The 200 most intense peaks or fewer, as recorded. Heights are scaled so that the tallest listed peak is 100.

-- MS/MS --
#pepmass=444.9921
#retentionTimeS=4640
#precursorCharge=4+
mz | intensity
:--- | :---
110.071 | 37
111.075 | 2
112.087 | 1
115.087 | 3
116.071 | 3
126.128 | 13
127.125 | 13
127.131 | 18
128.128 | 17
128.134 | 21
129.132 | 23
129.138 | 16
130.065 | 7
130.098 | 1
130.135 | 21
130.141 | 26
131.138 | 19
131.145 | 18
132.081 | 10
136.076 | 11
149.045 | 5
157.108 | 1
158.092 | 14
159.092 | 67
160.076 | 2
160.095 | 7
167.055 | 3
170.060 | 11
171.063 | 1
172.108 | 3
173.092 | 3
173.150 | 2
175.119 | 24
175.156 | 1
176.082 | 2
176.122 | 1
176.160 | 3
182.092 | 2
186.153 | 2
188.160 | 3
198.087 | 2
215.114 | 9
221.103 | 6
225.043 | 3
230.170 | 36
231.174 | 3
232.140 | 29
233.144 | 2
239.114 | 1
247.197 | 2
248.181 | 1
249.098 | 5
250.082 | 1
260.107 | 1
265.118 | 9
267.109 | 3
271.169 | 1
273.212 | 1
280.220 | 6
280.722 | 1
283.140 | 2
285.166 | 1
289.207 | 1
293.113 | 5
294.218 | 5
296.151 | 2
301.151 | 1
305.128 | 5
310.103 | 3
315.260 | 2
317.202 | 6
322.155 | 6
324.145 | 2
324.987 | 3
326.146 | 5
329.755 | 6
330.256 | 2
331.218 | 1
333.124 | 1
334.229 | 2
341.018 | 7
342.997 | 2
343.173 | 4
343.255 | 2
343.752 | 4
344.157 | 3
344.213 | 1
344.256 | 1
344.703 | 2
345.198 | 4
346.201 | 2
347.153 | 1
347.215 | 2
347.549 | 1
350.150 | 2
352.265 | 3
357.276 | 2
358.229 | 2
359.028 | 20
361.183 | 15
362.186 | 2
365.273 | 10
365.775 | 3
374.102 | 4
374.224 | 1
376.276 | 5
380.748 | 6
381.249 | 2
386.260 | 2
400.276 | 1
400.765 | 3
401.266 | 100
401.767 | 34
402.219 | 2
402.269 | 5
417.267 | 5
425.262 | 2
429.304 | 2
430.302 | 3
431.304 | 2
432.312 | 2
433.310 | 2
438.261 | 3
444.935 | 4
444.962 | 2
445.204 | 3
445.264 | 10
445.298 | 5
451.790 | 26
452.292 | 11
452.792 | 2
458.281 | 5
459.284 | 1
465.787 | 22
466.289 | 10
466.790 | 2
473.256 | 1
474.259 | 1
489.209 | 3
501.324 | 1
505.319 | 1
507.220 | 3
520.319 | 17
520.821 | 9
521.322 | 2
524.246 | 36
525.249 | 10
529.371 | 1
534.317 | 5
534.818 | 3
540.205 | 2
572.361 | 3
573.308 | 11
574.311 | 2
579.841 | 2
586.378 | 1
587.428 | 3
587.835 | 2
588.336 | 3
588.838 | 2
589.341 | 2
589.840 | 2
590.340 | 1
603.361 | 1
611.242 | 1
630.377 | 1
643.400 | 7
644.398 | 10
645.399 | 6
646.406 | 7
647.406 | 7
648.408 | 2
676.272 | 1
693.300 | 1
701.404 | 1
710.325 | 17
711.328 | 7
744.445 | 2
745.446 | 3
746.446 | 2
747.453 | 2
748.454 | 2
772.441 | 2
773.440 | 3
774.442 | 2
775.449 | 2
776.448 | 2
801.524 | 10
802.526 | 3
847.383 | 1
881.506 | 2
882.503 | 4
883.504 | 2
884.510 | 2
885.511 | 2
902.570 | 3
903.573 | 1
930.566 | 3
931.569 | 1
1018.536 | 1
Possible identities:
1. [TMT6plex]-K[TMT6plex]VN[Deamidated]EHWYEGR | near certain
Modifications: a TMT 6/10/11-plex tag on the N-terminus, a TMT 6/10/11-plex tag on K1 and deamidation on N3
Chemical formula: C75[13C]8H123N19[15N]2O22
Error: +1.8 ppm
Matched intensity: 64%
Precursor neutral mass: 1775.939 Da
Order not fixed by the main ion series: none
Peak labels:
110.071: immonium H
111.075: immonium H isotope
112.087: immonium R-NH3
126.128: reporter
127.125: reporter
127.131: reporter
128.128: reporter
128.134: reporter
129.132: reporter
129.138: reporter
130.135: reporter
130.141: reporter
131.138: reporter
131.145: reporter
136.076: immonium Y
157.108: y1-H2O
158.092: y1-NH3
159.092: immonium W
160.095: immonium W isotope
175.119: y1
176.122: y1 isotope
215.114: y2-NH3
230.170: intact tag
231.174: intact tag isotope
232.140: y2
233.144: y2 isotope
239.114: EH-CO internal
249.098: EH-H2O internal
265.118: YE-CO internal
267.109: EH internal
293.113: YE internal
294.218: b1++
296.151: HW-CO internal
322.155: WY-CO internal
324.145: HW internal
326.146: y7+++
343.173: y3-H2O
343.752: b2++
344.157: y3-NH3
344.256: b2++ isotope
347.153: y5-NH3++
350.150: WY internal
361.183: y3
362.186: y3 isotope
401.266: b3++
401.767: b3++ isotope
402.269: b3++ 2nd isotope
465.787: b4++
466.289: b4++ isotope
466.790: b4++ 2nd isotope
507.220: y4-NH3
524.246: y4
525.249: y4 isotope
534.317: b5++
534.818: b5++ isotope
587.428: b1
693.300: y5-NH3
710.325: y5
711.328: y5 isotope
801.524: b3
802.526: b3 isotope
847.383: y6
902.570: a4
903.573: a4 isotope
930.566: b4
931.569: b4 isotope

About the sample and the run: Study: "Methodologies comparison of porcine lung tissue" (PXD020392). Sampled organism(s): Sus scrofa domesticus. The study compares lung proteomes of control pigs and pigs that breathed hydrogen sulfide, using this as a test case for MS2, SPS-MS3 and real-time-search MS3 acquisition of TMT-labelled peptides. All conditions are pooled in one TMT 11-plex, so each run holds a mix of control and H2S samples and differs only in acquisition method. The sample: material: lung tissue; tmt mix: control and hydrogen sulfide inhalation lung samples; fraction: fraction 4. Digestion was done with trypsin. Acquired on Orbitrap Fusion Lumos with HCD.